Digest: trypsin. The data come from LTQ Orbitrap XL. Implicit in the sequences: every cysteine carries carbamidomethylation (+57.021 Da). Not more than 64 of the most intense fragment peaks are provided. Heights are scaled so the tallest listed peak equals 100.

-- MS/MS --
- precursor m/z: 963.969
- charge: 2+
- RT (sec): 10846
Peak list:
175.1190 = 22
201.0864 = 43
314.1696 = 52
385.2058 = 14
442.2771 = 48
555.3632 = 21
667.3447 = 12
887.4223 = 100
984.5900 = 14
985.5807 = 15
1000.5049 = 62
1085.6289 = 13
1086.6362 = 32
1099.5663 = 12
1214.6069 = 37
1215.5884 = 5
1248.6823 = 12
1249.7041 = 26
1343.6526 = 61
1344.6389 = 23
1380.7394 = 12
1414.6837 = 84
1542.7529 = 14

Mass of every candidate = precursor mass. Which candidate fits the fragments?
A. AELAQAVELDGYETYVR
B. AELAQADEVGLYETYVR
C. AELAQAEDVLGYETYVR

C fits best. Matched b and y ions: 9 for A, 10 for B and 12 for C.

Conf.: 90%
Fragment annotation: 887.4223: y7, 1414.6837: y12, 1000.5049: y8, 1343.6526: y11, 314.1696: b3, 201.0864: b2, 1214.6069: y10, 175.1190: y1, 1542.7529: y13, 385.2058: b4, 1099.5663: y9, 667.3447: y5